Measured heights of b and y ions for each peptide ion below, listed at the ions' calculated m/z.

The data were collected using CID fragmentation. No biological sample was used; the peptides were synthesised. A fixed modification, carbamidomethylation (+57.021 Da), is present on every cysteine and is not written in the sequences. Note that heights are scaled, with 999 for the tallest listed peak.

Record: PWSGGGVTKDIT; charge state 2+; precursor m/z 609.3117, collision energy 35
(233.15, 20) = y2
(284.14, 250) = b2
(371.17, 60) = b3
(428.19, 30) = b4
(435.73, 20) = b9++
(476.27, 40) = y4
(485.21, 30) = b5
(493.24, 909) = b10++
(542.24, 50) = b6
(549.78, 999) = b11++
(560.79, 50) = y11++
(577.32, 130) = y5
(641.30, 180) = b7
(676.39, 20) = y6
(733.41, 40) = y7
(742.35, 80) = b8
(790.43, 60) = y8
(847.45, 90) = y9
(870.45, 110) = b9
(934.48, 509) = y10
(985.47, 240) = b10
(1098.56, 110) = b11
(1120.56, 20) = y11

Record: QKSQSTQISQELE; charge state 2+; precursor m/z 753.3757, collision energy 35
(257.16, 14) = b2
(261.14, 110) = y2
(344.19, 41) = b3
(390.19, 110) = y3
(394.70, 14) = b7++
(451.24, 14) = b8++
(472.25, 96) = b4
(518.25, 96) = y4
(558.79, 55) = b10++
(559.28, 123) = b5
(605.28, 876) = y5
(623.31, 520) = b11++
(660.33, 137) = b6
(679.85, 999) = b12++
(689.35, 150) = y12++
(718.36, 493) = y6
(788.39, 178) = b7
(846.42, 274) = y7
(901.47, 766) = b8
(947.47, 178) = y8
(988.51, 205) = b9
(1034.50, 178) = y9
(1116.56, 205) = b10
(1162.56, 55) = y10
(1245.61, 205) = b11
(1249.59, 246) = y11
(1358.69, 14) = b12

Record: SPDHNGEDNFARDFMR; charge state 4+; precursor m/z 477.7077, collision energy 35
(185.09, 50) = b2
(276.11, 50) = b5++
(304.62, 25) = b6++
(352.84, 25) = y8+++
(362.68, 50) = y5++
(369.15, 175) = b7++
(391.18, 50) = y9+++
(398.20, 400) = y6++
(426.66, 150) = b8++
(434.20, 100) = y10+++
(437.18, 50) = b4
(447.53, 125) = b12+++
(453.23, 100) = y3
(471.73, 350) = y7++
(485.87, 25) = b13+++
(491.22, 75) = y12+++
(528.76, 575) = y8++
(534.89, 50) = b14+++
(536.90, 150) = y13+++
(551.22, 50) = b5
(557.22, 50) = b10++
(568.25, 25) = y4
(575.25, 999) = y14+++
(586.27, 824) = y9++
(592.73, 25) = b11++
(607.60, 425) = y15+++
(608.24, 749) = b6
(650.79, 100) = y10++
(670.78, 25) = b12++
(679.30, 150) = y11++
(728.30, 25) = b13++
(736.32, 75) = y12++
(737.28, 125) = b7

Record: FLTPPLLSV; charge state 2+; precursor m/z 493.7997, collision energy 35
(205.12, 430) = y2
(261.16, 150) = b2
(318.20, 420) = y3
(362.21, 669) = b3
(431.29, 30) = y4
(459.26, 20) = b4
(528.34, 100) = y5
(556.31, 20) = b5
(625.39, 999) = y6
(669.40, 689) = b6
(726.44, 120) = y7
(782.48, 779) = b7
(869.51, 240) = b8

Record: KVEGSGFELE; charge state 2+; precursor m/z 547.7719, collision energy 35
(228.17, 30) = b2
(261.14, 300) = y2
(353.18, 20) = b7++
(357.21, 130) = b3
(390.19, 70) = y3
(414.23, 60) = b4
(417.70, 90) = b8++
(474.25, 639) = b9++
(501.27, 180) = b5
(537.26, 30) = y4
(558.29, 30) = b6
(594.28, 70) = y5
(681.31, 70) = y6
(705.36, 220) = b7
(738.33, 230) = y7
(834.40, 839) = b8
(867.37, 160) = y8
(947.48, 999) = b9

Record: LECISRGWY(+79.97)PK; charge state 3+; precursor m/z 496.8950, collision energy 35
(243.13, 100) = b2
(244.17, 20) = y2
(380.19, 30) = b6++
(403.16, 30) = b3
(443.70, 20) = y6++
(487.20, 70) = y3
(543.76, 120) = y8++
(623.26, 10) = b9++
(623.78, 999) = y9++
(688.30, 150) = y10++
(730.30, 30) = y5